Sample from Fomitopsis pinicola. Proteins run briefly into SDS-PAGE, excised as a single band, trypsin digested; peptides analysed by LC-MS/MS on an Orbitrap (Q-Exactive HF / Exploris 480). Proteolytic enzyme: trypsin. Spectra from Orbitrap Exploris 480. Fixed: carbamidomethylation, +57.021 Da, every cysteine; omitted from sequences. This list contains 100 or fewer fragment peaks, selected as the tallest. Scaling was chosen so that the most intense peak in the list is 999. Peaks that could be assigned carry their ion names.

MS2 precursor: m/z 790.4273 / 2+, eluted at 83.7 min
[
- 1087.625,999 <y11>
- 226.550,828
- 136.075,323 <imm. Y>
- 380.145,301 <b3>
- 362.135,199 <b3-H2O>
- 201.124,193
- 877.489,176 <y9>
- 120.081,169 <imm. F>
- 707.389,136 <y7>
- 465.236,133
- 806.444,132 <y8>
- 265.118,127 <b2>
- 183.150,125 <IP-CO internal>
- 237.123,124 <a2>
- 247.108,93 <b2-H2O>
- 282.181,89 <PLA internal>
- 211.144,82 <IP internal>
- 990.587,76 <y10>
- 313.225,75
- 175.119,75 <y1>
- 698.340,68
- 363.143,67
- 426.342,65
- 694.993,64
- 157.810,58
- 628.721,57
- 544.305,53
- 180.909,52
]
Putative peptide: YTDIPLAVGFGVATR, probability 99%
Mods: none | Molecular formula: C73H114N18O21 | Calculated mass: 1578.8406 Da | Mass error: -0.3 ppm | Intensity explained: 65% | Neutral mass: 1578.840 Da